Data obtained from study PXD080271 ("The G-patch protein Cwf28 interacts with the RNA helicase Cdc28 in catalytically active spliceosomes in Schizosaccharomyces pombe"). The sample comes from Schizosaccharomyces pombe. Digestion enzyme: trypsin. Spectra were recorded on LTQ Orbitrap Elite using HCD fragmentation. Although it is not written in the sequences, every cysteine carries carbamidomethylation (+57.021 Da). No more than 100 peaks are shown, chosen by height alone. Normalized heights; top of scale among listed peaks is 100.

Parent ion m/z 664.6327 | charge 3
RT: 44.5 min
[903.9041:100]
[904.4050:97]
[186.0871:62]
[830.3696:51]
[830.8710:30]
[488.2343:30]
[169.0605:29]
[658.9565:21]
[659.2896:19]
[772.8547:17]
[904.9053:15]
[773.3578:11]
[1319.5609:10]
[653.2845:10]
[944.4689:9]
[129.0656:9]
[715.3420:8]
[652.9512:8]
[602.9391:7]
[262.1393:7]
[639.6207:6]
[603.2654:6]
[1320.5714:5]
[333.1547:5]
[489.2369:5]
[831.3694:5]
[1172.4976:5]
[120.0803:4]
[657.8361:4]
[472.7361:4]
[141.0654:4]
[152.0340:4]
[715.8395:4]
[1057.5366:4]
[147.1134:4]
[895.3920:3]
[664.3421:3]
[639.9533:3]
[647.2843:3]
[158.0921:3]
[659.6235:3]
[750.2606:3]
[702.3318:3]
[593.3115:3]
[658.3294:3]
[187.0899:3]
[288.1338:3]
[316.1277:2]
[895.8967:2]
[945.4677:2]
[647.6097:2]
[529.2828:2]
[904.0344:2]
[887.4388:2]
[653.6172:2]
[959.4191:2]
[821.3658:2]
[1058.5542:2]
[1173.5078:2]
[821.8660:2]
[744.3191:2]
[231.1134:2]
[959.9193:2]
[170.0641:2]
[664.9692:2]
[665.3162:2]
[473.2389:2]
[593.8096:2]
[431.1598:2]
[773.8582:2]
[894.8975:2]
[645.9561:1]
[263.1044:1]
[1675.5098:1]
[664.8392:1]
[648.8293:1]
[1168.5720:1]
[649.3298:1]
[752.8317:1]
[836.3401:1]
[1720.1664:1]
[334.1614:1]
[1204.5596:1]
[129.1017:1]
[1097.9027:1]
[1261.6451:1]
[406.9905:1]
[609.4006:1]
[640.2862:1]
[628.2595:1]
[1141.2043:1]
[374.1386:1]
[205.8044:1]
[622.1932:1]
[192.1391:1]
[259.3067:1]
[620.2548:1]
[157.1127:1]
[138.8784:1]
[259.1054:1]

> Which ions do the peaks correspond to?
F immonium 120.0803; y1-H2O 129.1017; y1 147.1134; a2 158.0921; b2-NH3 169.0605; b2-NH3 isotope 170.0641; b2 186.0871; b2 isotope 187.0899; y2 262.1393; int(FD) 263.1044; b3-NH3 316.1277; b3 333.1547; b3 isotope 334.1614; b4-NH3 431.1598; y9 2+ 472.7361; y9 2+ isotope 473.2389; y4 488.2343; y4 isotope 489.2369; y10 2+ 529.2828; y11 2+ 593.3115; y11 2+ isotope 593.8096; y16 3+ 602.9391; y5 603.2654; y12-H2O 2+ 648.8293; y12-H2O 2+ isotope 649.3298; y12 2+ 657.8361; p-NH3 3+ 658.9565; p-NH3 3+ isotope 659.2896; p-NH3 3+ 2nd isotope 659.6235; y6 702.3318; y13 2+ 715.3420; y13 2+ isotope 715.8395; b14-NH3 2+ 744.3191; b14 2+ 752.8317; y14 2+ 772.8547; y14 2+ isotope 773.3578; y14 2+ 2nd isotope 773.8582; y15-H2O 2+ 821.3658; y15-H2O 2+ isotope 821.8660; y15 2+ 830.3696; y15 2+ isotope 830.8710; y15 2+ 2nd isotope 831.3694; y8 887.4388; y16-H2O 2+ 894.8975; y16-NH3 2+ 895.3920; y16-NH3 2+ isotope 895.8967; y16 2+ 903.9041; y16 2+ isotope 904.4050; y16 2+ 2nd isotope 904.9053; y9 944.4689; y9 isotope 945.4677; y17-NH3 2+ 959.4191; y17-NH3 2+ isotope 959.9193; y10 1057.5366; y11-NH3 1168.5720

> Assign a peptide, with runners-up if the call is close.
- GQFDDDEQLGGKVDPEDK (very strong, 99%)